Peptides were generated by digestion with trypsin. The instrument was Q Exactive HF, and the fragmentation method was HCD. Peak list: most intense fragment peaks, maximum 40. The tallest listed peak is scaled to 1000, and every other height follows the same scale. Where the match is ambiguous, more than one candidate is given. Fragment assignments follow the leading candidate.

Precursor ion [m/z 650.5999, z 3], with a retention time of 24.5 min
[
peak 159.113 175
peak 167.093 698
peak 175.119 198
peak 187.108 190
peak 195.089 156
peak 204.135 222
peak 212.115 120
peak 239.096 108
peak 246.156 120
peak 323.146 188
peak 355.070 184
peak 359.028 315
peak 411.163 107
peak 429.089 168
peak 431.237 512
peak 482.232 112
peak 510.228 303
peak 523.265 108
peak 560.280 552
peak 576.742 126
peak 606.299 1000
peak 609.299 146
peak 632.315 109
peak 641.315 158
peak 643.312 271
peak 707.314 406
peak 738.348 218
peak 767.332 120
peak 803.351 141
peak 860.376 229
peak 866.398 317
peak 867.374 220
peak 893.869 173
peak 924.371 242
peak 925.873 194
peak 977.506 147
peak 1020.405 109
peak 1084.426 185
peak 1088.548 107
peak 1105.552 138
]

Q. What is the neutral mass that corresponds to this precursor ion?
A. The neutral mass is 1948.778 Da, from (m/z − 1.00728) × 3.

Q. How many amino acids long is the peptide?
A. It has 17 residues.

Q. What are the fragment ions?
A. 560.280 y5 | 431.237 y4 | 707.314 y6 | 866.398 b8 | 510.228 b5 | 643.312 y6-CH4SO | 924.371 y8 | 738.348 b7 | 175.119 y1 | 925.873 y16²⁺ | 187.108 b2 | 159.113 a2 | 893.869 y16-CH4SO²⁺ | 609.299 b6 | 803.351 y7-CH4SO | 246.156 y2 | 1020.405 y9-CH4SO | 411.163 int(SEGH)

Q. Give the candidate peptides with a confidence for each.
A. VSEGHVEQC[Carbamidomethyl]GC[Carbamidomethyl]M[Oxidation]EGQAR
Match confidence: very high

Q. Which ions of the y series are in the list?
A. y1, y2, y4, y5, y6, y8 and y16.

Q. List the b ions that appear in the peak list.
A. b2, b5, b6, b7 and b8.